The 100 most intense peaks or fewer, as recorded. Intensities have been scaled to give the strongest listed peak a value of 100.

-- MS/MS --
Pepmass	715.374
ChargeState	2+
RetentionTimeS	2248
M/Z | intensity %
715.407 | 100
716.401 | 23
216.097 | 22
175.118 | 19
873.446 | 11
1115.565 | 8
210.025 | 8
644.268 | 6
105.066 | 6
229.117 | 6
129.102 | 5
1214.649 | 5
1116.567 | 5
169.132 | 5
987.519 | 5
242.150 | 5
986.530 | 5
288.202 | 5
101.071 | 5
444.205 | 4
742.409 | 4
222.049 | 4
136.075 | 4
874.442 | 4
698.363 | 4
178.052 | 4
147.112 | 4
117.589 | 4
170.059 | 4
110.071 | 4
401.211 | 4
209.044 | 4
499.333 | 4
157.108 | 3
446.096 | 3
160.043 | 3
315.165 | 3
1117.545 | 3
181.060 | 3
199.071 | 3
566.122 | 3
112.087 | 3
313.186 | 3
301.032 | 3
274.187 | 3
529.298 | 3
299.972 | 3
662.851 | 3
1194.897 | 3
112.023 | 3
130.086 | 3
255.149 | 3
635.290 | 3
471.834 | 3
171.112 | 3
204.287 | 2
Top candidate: SQVEIMNEVRPK, firm
Molecular formula: C60H104N18O20S; Calculated mass: 1428.7395 Da; Matched intensity: 27%; Bonds covered: 7 of 11; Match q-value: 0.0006; Measured neutral mass: 1428.733 Da; Stretches of unproven order: S1-Q2, N7-E8, V9-P11
Peak assignments: 101.071 (imm(Q)); 112.087 (imm(R-NH3)); 129.102 (y(1)-H2O); 130.086 (y(1)-NH3); 147.112 (y(1)); 199.071 (b(2)-NH3); 216.097 (b(2)); 315.165 (b(3)); 444.205 (b(4)); 499.333 (y(4)); 662.851 (y(11)-H2O++); 742.409 (y(6)); 873.446 (y(7)); 874.442 (y(7) iso1); 986.530 (y(8)); 1115.565 (y(9)); 1116.567 (y(9) iso1); 1214.649 (y(10))

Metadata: Taxon: Nitrospira moscoviensis. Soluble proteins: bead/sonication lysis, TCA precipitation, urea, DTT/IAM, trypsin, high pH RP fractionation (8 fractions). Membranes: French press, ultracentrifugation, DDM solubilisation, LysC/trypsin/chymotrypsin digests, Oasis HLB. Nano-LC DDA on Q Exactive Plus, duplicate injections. Sample details: run type: fraction series; strain: M-1; genome: NZ_CP011801.1; material: cells; medium: NOB mineral salts medium with nitrite; setting: membrane bioreactor, steady state; extract: soluble protein fraction, high pH reversed-phase fractionated; fraction: high pH fraction 3. Peptides were generated by digestion with trypsin.